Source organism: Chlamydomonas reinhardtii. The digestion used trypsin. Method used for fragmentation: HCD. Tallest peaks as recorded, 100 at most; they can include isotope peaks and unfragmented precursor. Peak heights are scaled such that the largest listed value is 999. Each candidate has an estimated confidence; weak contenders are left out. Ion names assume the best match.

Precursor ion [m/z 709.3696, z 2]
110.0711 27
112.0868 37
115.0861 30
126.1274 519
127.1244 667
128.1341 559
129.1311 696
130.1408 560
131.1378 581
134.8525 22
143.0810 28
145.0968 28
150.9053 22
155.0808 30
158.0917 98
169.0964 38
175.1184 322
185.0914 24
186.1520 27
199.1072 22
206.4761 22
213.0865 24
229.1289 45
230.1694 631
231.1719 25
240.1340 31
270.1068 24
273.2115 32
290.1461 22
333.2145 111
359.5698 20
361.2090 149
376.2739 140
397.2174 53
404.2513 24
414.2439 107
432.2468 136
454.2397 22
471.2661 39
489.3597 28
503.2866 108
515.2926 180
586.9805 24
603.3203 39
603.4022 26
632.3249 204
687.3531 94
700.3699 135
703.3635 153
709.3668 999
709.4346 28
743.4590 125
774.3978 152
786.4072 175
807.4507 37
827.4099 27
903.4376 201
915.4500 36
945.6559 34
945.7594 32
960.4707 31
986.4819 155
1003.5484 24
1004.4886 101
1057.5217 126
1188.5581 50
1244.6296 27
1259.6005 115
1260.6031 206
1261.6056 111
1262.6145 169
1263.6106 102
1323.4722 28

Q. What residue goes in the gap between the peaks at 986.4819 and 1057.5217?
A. Spacing 71.0398 -> alanine (A), residue mass 71.0371.

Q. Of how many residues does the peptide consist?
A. The peptide is 12 residues long.

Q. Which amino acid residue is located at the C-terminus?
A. The residue is arginine (R).

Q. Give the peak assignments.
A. p^2 at 709.3668, reporter ion at 129.1311, reporter ion at 127.1244, tag ion at 230.1694, reporter ion at 131.1378, reporter ion at 130.1408, reporter ion at 128.1341, reporter ion at 126.1274, y1 at 175.1184, b4 at 632.3249, b7 at 903.4376, y5 at 515.2926, y8 at 786.4072, y10 at 986.4819, b5 at 703.3635, b6 at 774.3978, b1 at 361.2090, b2 at 432.2468, y11 at 1057.5217, a1 at 333.2145, b3 at 503.2866, y4 at 414.2439, b8 at 1004.4886, y1-17 at 158.0917, y4-17 at 397.2174, y2-17 at 229.1289, int. PA at 169.0964, imm R-17 at 112.0868, y9 at 915.4500, int. PAA at 240.1340, int. AA-28 at 115.0861, int. AA at 143.0810, tag ion iso1 at 231.1719, a2 at 404.2513, int. TP at 199.1072

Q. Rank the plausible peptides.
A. [TMT6plex]-MAAEAAETPAAR, probability 99%

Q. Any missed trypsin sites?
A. No missed sites.

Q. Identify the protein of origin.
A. Uncharacterized protein (CHLRE_01g009800v5, A8JCZ9), residues 374 to 385.

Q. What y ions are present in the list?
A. y1, y4, y5, y8, y9, y10 and y11.